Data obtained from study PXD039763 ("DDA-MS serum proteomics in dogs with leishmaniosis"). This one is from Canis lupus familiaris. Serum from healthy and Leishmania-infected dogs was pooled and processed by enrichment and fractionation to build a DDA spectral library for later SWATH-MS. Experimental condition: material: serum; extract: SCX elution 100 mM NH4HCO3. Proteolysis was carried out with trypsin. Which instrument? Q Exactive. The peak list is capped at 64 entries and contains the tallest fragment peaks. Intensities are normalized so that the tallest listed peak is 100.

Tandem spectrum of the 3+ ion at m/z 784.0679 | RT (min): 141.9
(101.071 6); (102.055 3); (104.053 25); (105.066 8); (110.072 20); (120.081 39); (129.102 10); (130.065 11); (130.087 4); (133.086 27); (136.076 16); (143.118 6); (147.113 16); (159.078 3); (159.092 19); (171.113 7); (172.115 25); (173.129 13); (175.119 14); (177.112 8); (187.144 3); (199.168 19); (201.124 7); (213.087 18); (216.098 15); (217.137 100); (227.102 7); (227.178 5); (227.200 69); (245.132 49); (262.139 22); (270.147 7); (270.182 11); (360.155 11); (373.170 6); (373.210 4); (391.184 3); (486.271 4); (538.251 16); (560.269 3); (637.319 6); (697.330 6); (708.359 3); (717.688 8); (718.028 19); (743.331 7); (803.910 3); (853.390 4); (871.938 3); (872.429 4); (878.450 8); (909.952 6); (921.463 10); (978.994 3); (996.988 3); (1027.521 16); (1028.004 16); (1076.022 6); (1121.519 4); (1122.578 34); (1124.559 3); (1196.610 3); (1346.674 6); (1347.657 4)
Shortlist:
  MLISSPDFLSHPFGIAVFEDK (prob. 99%)
Chemical formula: C110H164N24O31S
Mass error: +4.4 ppm
Bonds covered: 13 of 20
Source protein: Low-density lipoprotein receptor-related protein 8 (LRP8, A0A8C0M813)
Residues: 773-793
Protein's organism: Canis lupus
Ions assigned: 102.055 = imm(E), 104.053 = imm(M), 110.072 = imm(H), 120.081 = imm(F), 129.102 = y1-H2O, 130.087 = y1-NH3, 143.118 = internal GI-CO, 147.113 = y1, 171.113 = internal GI, 173.129 = internal IS-CO, 201.124 = internal IS, 213.087 = internal PD, 217.137 = a2, 227.178 = internal LI, 245.132 = b2, 262.139 = y2, 360.155 = internal PDF, 373.170 = y3-H2O, 391.184 = y3, 486.271 = internal PFGIA, 538.251 = y4, 560.269 = internal PDFLS, 637.319 = y5, 697.330 = internal PDFLSH, 708.359 = y6, 803.910 = y14 2+, 878.450 = y8, 909.952 = y16 2+, 996.988 = y18 2+, 1122.578 = y10, 1346.674 = y12